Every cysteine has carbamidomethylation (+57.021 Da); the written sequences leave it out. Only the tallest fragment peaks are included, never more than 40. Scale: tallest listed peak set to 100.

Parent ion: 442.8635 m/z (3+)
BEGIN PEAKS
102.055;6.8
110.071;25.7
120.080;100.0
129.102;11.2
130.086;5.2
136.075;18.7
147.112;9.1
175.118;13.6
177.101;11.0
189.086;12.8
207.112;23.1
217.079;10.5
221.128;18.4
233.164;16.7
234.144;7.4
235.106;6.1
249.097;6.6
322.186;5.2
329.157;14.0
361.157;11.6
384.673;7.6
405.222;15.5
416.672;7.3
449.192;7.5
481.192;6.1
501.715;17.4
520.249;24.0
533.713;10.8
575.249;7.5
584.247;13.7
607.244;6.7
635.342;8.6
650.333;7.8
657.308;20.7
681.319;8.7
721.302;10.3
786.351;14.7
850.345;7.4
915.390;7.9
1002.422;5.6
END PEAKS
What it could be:
1) IFSEEHDM[Oxidation]FR (0.99)
Mods: oxidation on M8; Elemental formula: C58H83N15O19S; Error: -1.8 ppm; Explained intensity: 77%; Bond coverage: 7 of 9; Observed mass: 1325.569 Da
Annotated peaks: 102.055 = immonium E | 110.071 = immonium H | 120.080 = immonium F | 175.118 = y1 | 189.086 = internal SE-CO | 207.112 = internal FS-CO | 217.079 = internal SE | 233.164 = a2 | 235.106 = internal FS | 322.186 = y2 | 329.157 = y5-CH4SO(2+) | 361.157 = y5(2+) | 405.222 = y3-CH4SO | 416.672 = y6-H2O(2+) | 481.192 = y7-H2O(2+) | 501.715 = y8-CH4SO(2+) | 520.249 = y4-CH4SO | 533.713 = y8(2+) | 575.249 = y9-CH4SO(2+) | 584.247 = y4 | 607.244 = y9(2+) | 657.308 = y5-CH4SO | 721.302 = y5 | 786.351 = y6-CH4SO | 850.345 = y6 | 915.390 = y7-CH4SO | 1002.422 = y8-CH4SO

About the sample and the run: Sample: Mytilus edulis. Conditions of this sample: material: digestive gland mitochondria; extract: phosphoprotein enrichment; treatment: hypoxia-reoxygenation (10 min anoxia, 15 min reoxygenation). The proteins underwent trypsin digestion. These spectra were measured on Q Exactive.